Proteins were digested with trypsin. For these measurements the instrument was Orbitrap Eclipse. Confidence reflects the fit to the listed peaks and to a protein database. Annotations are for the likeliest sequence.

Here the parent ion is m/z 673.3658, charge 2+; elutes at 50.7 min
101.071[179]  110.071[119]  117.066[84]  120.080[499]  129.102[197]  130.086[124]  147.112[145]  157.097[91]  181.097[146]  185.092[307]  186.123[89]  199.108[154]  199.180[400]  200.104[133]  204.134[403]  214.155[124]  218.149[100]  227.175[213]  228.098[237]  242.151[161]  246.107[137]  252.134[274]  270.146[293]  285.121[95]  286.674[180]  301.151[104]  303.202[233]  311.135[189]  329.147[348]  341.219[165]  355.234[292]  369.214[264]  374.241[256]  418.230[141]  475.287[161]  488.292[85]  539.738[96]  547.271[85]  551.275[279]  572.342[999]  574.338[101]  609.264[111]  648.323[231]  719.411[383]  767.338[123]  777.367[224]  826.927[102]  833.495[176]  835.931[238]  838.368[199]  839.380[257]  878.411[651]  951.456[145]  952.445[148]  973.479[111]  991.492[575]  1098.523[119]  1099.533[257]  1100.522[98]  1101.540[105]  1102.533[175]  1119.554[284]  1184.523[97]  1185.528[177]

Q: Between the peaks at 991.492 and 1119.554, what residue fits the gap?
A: Gap 128.062: glutamine (Q), residue mass 128.059.

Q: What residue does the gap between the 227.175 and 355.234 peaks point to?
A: With a residue mass of 128.059, glutamine (Q) matches the gap of 128.059.

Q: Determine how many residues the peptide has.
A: It has 12 residues.

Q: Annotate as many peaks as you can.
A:
y8: 878.411
y9: 991.492
a2: 199.180
b3: 355.234
y10: 1119.554
y10-H2O^2: 551.275
y6: 648.323
y7: 777.367
b2: 227.175
y1-H2O: 129.102
imm Q: 101.071
y10-NH3: 1102.533
y1: 147.112
y4: 418.230
y1-NH3: 130.086
y9-H2O: 973.479
y10-H2O: 1101.540
y2: 218.149
y5: 547.271

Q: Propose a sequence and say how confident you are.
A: LLQLTETEAEAK
Certainty: 99%

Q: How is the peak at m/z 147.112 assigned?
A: For m/z 147.112, the assignment is y1: the last residue (K), charge 1+.

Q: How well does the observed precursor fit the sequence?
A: The error is +2.5 ppm relative to the theoretical m/z of 673.3641.

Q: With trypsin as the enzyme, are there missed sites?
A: No missed cleavages.